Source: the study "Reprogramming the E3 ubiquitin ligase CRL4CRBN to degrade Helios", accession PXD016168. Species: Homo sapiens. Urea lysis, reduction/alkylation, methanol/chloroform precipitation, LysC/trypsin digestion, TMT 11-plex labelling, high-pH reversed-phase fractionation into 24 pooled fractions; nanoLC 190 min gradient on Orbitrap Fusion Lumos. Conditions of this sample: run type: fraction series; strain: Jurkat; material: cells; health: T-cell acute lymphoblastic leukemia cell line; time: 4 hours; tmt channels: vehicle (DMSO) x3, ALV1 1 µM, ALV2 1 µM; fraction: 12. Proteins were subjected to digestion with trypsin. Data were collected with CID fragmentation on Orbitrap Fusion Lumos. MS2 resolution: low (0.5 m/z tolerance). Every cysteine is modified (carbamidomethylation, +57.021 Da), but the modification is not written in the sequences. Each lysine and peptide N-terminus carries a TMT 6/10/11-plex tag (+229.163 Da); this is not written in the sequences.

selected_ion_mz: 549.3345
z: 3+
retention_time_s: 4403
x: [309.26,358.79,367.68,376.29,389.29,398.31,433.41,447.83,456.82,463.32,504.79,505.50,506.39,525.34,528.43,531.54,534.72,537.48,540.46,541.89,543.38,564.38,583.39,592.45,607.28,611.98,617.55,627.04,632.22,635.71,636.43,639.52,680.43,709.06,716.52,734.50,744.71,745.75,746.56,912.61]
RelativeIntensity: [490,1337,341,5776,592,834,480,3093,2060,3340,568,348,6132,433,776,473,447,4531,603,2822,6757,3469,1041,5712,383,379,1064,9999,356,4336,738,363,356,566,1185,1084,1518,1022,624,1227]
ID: PALQSSVVATSK
Certainty: very high
Modifications: only the fixed ones; Error: +0.0 ppm; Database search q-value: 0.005; From protein: Pinin (PNN, Q9H307); Protein's organism: Homo sapiens; Order not fixed by the main ion series: P1-A2, L3-Q4, S5-V7
Ion assignments:
376.29	y1
463.32	y2
564.38	y3
734.50	y5
504.79	y8++
398.31	b2
639.52	b4
912.61	b7
456.82	b7++
506.39	b8++
541.89	b9++
592.45	b10++
635.71	b11++
716.52	y5-H2O
447.83	b7-H2O++
583.39	b10-H2O++
627.04	b11-H2O++
543.38	prec-H2O+++